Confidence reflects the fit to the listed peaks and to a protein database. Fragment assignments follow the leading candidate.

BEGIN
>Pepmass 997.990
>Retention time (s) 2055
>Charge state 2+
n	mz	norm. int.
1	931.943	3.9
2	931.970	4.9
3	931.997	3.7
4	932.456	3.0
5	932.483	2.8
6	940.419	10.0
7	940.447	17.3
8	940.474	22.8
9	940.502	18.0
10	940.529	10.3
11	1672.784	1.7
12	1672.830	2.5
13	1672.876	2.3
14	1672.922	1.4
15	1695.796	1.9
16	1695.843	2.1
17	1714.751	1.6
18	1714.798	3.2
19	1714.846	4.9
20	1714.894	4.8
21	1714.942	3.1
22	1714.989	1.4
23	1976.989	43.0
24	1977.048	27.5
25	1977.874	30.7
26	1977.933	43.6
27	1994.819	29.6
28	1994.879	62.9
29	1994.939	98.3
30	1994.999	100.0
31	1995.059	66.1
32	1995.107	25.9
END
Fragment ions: 1714.846: b13
Interpretation: VTRYIYNREEYARFD (low)
Observed mass: 1993.965 Da

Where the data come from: Source species: Homo sapiens. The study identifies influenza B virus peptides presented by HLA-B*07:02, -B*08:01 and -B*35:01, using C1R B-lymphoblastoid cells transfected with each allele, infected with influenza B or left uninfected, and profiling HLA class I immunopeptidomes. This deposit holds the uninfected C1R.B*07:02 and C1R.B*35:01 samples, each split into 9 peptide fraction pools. Sample conditions: strain: C1R.B*07:02; material: B-lymphoblastoid cells; genotype: transfected with HLA-B*07:02; treatment: uninfected; extract: HLA class I peptides immunopurified with W6/32 antibody; fraction: pool 6. The peptides were measured without protease digestion. Instrument: Q Exactive.